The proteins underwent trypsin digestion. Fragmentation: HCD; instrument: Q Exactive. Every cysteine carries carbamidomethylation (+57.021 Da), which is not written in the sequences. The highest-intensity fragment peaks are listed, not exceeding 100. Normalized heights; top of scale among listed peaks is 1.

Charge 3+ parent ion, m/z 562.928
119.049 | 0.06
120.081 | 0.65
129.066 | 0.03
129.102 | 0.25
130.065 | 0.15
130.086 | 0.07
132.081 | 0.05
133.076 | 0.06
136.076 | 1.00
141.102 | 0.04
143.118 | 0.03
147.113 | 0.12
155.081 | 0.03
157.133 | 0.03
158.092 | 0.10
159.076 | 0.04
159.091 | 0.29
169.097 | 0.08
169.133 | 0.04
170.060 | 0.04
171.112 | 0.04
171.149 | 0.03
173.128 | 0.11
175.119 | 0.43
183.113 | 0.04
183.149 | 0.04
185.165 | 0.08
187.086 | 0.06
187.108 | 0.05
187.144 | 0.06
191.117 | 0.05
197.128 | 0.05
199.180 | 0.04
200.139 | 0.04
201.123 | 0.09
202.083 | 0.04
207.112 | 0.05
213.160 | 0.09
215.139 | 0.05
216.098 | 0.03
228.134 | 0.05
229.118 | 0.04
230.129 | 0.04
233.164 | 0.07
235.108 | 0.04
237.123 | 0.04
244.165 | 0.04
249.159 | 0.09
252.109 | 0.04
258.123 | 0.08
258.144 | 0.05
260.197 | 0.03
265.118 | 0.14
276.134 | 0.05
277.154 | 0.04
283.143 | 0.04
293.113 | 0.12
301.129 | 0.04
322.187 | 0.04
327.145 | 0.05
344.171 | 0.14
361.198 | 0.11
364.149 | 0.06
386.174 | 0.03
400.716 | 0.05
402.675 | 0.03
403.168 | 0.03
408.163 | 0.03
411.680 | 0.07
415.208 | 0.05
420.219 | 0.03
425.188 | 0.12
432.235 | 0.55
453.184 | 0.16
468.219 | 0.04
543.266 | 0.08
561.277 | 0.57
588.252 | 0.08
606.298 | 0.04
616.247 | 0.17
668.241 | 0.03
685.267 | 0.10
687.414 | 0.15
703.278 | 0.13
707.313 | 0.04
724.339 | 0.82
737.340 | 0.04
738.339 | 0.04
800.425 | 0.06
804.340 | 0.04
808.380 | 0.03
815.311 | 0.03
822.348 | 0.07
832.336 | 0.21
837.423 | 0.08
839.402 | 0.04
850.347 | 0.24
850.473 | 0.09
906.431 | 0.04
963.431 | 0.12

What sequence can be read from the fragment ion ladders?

Given a precursor m/z of 562.928 and a charge of 3+, the neutral mass equals 1685.762 Da.

With water plus a proton (19.018) as the starting point, the y ladder from the C-terminus reads:
y1 175.119: +156.101 = R
y2 361.198: +186.079 = W
y3 432.235: +71.037 = A
y4 561.277: +129.042 = E
y5 724.339: +163.062 = Y
y6 837.423: +113.084 = L/I
From the final y ion to the whole peptide (MH+): 849.35 = a stretch of undetermined residues

b series, read from the N-terminus, beginning at a proton (1.007):
b2 202.083: +201.076 = a gap that may be N + S (this step gives no order)
b4 453.184: +251.101 = a gap that may be H + N (this step gives no order)
b5 616.247: +163.063 = Y
b6 703.278: +87.031 = S
b7 850.347: +147.069 = F
b8 963.431: +113.084 = L/I

Result: [201.076 Da][251.101 Da]YSFLYEAWR, incomplete where a mass is shown. L = Leu or Ile.

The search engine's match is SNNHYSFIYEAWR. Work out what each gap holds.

201.076 = SN (calculated 201.075)
251.101 = NH (calculated 251.102)
Peptide mass: 1685.759 Da (calculated).

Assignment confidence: 99%
Annotated peaks:
175.119: y1
361.198: y2
432.235: y3
561.277: y4
724.339: y5
837.423: y6
202.083: b2
453.184: b4
616.247: b5
703.278: b6
850.347: b7
963.431: b8
158.092: y1-NH3
344.171: y2-NH3
415.208: y3-NH3
543.266: y4-H2O
707.313: y5-NH3
685.267: b6-H2O
832.336: b7-H2O
425.188: a4
588.252: a5
822.348: a7
207.112: int. SF-CO
230.129: int. AW-CO
235.108: int. SF
249.159: int. IY-CO
252.109: int. NH
258.123: int. AW
265.118: int. YE-CO
277.154: int. IY
293.113: int. YE
301.129: int. HY
364.149: int. YEA
120.081: imm(F)
136.076: imm(Y)
159.091: imm(W)